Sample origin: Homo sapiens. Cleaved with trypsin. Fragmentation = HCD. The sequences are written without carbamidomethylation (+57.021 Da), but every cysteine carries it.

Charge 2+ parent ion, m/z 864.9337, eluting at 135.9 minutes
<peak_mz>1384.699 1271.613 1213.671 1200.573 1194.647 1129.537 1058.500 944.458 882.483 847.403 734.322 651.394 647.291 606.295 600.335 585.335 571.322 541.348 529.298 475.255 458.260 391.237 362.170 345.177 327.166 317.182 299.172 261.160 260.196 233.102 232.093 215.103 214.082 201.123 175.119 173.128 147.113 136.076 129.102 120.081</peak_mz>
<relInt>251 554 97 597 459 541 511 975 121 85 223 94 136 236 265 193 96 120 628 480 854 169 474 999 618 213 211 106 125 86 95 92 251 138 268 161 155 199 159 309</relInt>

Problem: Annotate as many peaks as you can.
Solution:
175.119  y1
647.291  y5
734.322  y6
847.403  y7
944.458  y8
1058.500  y9
1129.537  y10
1200.573  y11
1271.613  y12
1384.699  y13
232.093  b2
345.177  b3
458.260  b4
529.298  b5
600.335  b6
214.082  b2-H2O
327.166  b3-H2O
317.182  a3
173.128  internal SI-CO
201.123  internal SI
136.076  imm(Y)

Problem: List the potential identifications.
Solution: (carb)-TSILAAANPISGHYDR (confidence 99%)